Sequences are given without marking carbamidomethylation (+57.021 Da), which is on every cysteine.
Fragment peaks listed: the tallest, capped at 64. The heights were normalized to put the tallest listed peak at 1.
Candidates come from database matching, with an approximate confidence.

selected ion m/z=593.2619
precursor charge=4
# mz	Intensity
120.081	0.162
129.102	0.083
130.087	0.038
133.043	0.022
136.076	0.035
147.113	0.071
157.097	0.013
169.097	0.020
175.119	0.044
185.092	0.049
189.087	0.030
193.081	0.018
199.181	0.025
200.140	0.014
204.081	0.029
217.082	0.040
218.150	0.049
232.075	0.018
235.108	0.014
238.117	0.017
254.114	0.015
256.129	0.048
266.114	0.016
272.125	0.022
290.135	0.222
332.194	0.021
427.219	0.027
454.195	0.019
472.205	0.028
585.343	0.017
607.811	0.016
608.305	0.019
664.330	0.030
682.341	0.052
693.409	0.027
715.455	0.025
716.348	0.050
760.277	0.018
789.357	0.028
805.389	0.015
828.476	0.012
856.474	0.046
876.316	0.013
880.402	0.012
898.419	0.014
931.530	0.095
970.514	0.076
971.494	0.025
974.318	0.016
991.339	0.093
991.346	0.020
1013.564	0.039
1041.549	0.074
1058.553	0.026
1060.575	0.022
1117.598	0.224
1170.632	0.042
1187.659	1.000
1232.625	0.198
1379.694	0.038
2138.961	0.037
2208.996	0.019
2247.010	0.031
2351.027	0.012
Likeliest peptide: CAERDEDDFN[Deamidated]GESETAVLRR
Probability: 98%
Modifications: deamidation on N10
Formula: C94H148N30O40S
Monoisotopic mass: 2369.0190 Da
Intensity explained: 29%
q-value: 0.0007
Order taken from the database: C1-A2, E3-D7, S13-E14, T15-R19
Peak assignments: 1117.598 -> y10, 1232.625 -> y11, 120.081 -> F immonium, 931.530 -> y8, 991.339 -> b8, 175.119 -> y1, 1379.694 -> y12, 2138.961 -> y18, 204.081 -> a2, 715.455 -> y6, 1060.575 -> y9, 133.043 -> a1, 608.305 -> y11-NH3²⁺, 232.075 -> b2, 974.318 -> b8-NH3, 607.811 -> y11-H2O²⁺, 876.316 -> b7

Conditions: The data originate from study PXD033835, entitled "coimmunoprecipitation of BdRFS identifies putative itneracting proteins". The material is from Brachypodium distachyon. Recorded for this sample: material: leaf; health: healthy; extract: co-immunoprecipitation eluate, in-gel trypsin digest. Proteolysis was carried out with trypsin. The mass spectrometer was Q Exactive HF. Charge deconvolution was applied to those fragments whose charge was readable.